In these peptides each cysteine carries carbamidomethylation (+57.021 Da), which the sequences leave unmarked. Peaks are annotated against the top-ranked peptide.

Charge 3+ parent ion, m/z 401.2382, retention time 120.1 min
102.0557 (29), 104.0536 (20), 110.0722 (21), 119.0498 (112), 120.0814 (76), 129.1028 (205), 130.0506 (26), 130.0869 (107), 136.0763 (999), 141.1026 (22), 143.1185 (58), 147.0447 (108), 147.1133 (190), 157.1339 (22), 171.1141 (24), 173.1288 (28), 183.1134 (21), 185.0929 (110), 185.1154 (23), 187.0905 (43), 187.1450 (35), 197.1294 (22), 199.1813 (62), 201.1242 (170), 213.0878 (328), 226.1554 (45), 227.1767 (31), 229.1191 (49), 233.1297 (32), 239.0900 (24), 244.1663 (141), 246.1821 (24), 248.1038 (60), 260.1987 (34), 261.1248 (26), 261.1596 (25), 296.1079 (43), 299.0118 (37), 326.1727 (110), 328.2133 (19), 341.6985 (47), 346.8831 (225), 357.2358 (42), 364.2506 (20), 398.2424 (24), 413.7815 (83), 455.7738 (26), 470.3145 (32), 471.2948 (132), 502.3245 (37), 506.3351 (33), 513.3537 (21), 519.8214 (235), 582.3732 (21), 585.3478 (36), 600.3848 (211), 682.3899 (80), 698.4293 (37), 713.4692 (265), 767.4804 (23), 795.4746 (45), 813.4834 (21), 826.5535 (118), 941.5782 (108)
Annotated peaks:
- 147.1133: y1+
- 244.1663: y2+
- 513.3537: y4+
- 600.3848: y5+
- 713.4692: y6+
- 357.2358: y6++
- 826.5535: y7+
- 413.7815: y7++
- 941.5782: y8+
- 471.2948: y8++
- 519.8214: y9++
- 346.8831: y9+++
- 261.1248: b2+
- 129.1028: y1-H2O+
- 130.0869: y1-NH3+
- 226.1554: y2-H2O+
- 582.3732: y5-H2O+
- 233.1297: a2+
- 173.1288: internal IS-CO
- 183.1134: internal IS-H2O
- 185.0929: internal PD-CO
- 199.1813: internal II-CO
- 201.1242: internal IS
- 213.0878: internal PD
- 227.1767: internal II
- 229.1191: internal DI
- 326.1727: internal PDI
- 682.3899: internal PDIISR
- 136.0763: immonium Y
Interpretation: YPDIISRIPK, probability 0.99
Chemical formula: C56H92N14O15; Monoisotopic mass: 1200.6867 Da; Mass error: +5.1 ppm; Matched intensity: 76%; Protein match: DNA ligase 1 (LIG1, P18858); Position in protein: 598-607; Precursor neutral mass: 1200.693 Da; Order not fixed by the main ion series: R7-I8

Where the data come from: The sample was taken from Homo sapiens. Conditions of this sample: material: colorectal tissue, microdissected cells (FFPE); clinical group: cancer. Cleavage enzyme: trypsin. The fragmentation method was HCD.